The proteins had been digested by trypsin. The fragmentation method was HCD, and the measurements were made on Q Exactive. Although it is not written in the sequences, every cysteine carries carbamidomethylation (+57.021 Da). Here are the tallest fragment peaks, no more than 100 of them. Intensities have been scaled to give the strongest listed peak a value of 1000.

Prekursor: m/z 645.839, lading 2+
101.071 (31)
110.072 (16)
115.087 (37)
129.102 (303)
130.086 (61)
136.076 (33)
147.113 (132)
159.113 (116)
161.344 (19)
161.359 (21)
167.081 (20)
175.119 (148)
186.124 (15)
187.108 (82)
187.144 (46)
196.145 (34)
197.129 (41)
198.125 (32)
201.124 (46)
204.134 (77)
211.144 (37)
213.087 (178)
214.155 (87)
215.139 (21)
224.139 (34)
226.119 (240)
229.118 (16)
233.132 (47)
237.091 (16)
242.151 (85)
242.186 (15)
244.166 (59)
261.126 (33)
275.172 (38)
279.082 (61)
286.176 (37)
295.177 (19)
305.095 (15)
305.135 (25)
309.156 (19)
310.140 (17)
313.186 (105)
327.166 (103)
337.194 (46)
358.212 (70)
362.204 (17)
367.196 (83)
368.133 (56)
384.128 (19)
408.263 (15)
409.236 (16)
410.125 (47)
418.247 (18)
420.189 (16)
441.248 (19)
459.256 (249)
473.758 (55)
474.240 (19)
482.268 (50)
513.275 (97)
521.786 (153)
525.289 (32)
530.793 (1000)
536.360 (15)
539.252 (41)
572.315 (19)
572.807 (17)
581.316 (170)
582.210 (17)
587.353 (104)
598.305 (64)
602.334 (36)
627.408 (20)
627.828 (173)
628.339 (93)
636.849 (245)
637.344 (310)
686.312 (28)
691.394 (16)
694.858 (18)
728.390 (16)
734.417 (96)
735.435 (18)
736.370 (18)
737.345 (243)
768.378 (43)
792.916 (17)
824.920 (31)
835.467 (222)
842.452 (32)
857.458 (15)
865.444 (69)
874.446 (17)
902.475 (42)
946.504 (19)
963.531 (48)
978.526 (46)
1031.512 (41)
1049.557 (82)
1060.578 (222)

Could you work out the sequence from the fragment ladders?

For precursor m/z 645.839 and charge 2+: neutral mass 1289.663 Da.

y ions in order from the C-terminus, measured from water plus a proton (19.018):
y1 147.113: +128.095 = K
y2 204.134: +57.021 = G
y3 275.172: +71.038 = A
y4 362.204: +87.032 = S
y5 459.256: +97.052 = P
y6 587.353: +128.097 = K
y7 734.417: +147.064 = F
y8 835.467: +101.050 = T
y9 963.531: +128.064 = Q
y10 1060.578: +97.047 = P
MH+ - last y ion: 230.09 = a gap consistent with E + T, or M + V

These steps get as far as [230.09]PQTFKPSAGK, leaving the gaps open.

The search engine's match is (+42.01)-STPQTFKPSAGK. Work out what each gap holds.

(+42.01)-ST weighs 230.090, for the gap of 230.09.
Peptide mass: 1289.662 Da (calculated).

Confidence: 0.99
Annotated peaks:
101.071,immonium Q
129.102,y1-H2O
130.086,y1-NH3
147.113,y1
186.124,y2-H2O
187.108,y2-NH3
198.125,int. PQ-CO
204.134,y2
213.087,b2-H2O
226.119,int. PQ
275.172,y3
295.177,int. KPS-H2O
309.156,int. TPQ-H2O
310.140,b3-H2O
313.186,int. KPS
327.166,int. TPQ
362.204,y4
409.236,y8-H2O(2+)
441.248,y5-H2O
459.256,y5
473.758,y9-NH3(2+)
482.268,y9(2+)
521.786,y10-H2O(2+)
530.793,y10(2+)
572.315,y11-H2O(2+)
572.807,y11-NH3(2+)
581.316,y11(2+)
587.353,y6
602.334,int. PQTFK
686.312,b6-H2O
734.417,y7
835.467,y8
946.504,y9-NH3
963.531,y9
1060.578,y10